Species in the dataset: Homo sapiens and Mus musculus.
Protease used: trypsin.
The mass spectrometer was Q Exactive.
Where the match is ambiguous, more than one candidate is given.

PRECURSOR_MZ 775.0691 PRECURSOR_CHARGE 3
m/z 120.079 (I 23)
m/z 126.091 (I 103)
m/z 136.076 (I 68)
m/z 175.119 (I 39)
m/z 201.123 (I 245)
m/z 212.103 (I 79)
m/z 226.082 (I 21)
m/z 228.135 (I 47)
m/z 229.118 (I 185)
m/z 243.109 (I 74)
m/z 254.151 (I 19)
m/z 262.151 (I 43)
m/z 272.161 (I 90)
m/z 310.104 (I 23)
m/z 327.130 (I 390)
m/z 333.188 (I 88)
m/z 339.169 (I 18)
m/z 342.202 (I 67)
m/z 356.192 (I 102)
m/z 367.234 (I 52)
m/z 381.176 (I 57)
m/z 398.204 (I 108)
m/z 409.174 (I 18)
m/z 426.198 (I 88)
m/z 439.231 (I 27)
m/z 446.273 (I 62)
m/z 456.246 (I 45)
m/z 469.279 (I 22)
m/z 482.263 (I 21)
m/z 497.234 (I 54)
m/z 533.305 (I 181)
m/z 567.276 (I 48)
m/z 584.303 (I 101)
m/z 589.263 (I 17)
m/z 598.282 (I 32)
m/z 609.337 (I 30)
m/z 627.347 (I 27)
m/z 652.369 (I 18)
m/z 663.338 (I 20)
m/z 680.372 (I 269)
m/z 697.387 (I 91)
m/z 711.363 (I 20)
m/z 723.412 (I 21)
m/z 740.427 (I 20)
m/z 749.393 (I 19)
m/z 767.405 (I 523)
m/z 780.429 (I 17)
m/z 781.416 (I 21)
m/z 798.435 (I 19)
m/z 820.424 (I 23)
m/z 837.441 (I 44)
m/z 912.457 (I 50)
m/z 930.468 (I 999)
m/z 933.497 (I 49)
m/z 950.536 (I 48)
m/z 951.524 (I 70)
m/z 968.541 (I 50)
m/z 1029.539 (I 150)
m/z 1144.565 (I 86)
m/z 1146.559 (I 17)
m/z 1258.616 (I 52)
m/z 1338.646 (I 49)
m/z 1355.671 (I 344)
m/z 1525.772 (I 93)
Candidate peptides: {"DILNQITK[+42.0106]PNDVYSFSLASR": 0.90}
Mods: acetylation on K8; Elemental formula: C103H163N27O34; Calculated mass: 2322.1856 Da; Matched intensity: 88%; Bonds covered: 18 of 19; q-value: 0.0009; Species: Gallus gallus
Marked peaks: 120.079 (imm(F)), 126.091 (imm(K(ac)-NH3)), 136.076 (imm(Y)), 175.119 (y1), 201.123 (a2), 212.103 (int PN), 228.135 (int LN), 229.118 (b2), 243.109 (int NQ), 254.151 (int TK[+42.0106]-H2O), 262.151 (y2), 272.161 (int TK[+42.0106]), 327.130 (int PND), 333.188 (y3), 342.202 (b3), 356.192 (int LNQ), 426.198 (int PNDV), 446.273 (y4), 456.246 (b4), 469.279 (int ILNQ), 497.234 (int K[+42.0106]PND), 533.305 (y5), 567.276 (b5-NH3), 584.303 (b5), 589.263 (int PNDVY), 680.372 (y6), 697.387 (b6), 749.393 (y7-H2O), 767.405 (y7), 780.429 (b7-H2O), 781.416 (b7-NH3), 798.435 (b7), 912.457 (y8-H2O), 930.468 (y8), 950.536 (b8-H2O), 951.524 (b8-NH3), 968.541 (b8), 1029.539 (y9), 1144.565 (y10), 1258.616 (y11), 1355.671 (y12), 1525.772 (y13)